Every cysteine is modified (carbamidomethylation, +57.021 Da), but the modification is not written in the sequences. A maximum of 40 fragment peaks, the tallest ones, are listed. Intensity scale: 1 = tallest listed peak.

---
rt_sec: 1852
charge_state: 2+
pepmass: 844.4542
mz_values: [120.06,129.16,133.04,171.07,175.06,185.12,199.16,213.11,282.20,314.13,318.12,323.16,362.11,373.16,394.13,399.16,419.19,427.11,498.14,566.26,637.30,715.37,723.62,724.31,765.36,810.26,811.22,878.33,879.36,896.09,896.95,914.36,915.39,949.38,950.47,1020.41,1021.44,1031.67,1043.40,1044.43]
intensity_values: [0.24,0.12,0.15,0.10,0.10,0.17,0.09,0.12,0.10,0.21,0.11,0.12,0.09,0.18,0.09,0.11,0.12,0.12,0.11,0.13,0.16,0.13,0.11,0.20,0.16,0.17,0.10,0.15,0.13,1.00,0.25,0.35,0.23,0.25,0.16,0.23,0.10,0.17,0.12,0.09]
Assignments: y(9) = 949.38, immonium F = 120.06, y(10) = 1020.41, y(3)-H2O = 314.13, b(9) = 810.26, y(7) = 765.36, y(6) = 637.30, y(9) 13C = 950.47, y(8) = 878.33, y(5) = 566.26, y(4) = 419.19, b(2) or y(1)-H2O = 129.16, y(10) 13C = 1021.44, b(9) 13C = 811.22
Best candidate: GALPTDLAALQAFSQGK
Certainty: very high, 99%
Modifications: none | Molecular formula: C75H122N20O24 | Source protein: Kismet, isoform C (kis, B7Z002) | Position in protein: 5081-5097 | Measured neutral mass: 1686.894 Da | Order taken from the database: G1-L7, S14-K17

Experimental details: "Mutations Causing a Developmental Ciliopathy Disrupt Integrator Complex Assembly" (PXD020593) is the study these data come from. Species listed for the study: Drosophila melanogaster and Homo sapiens. Conditions of this sample: strain: S2. Protease used: trypsin. The instrument in this experiment was Orbitrap Fusion. Low-resolution MS/MS; allow 0.5 m/z on fragment masses.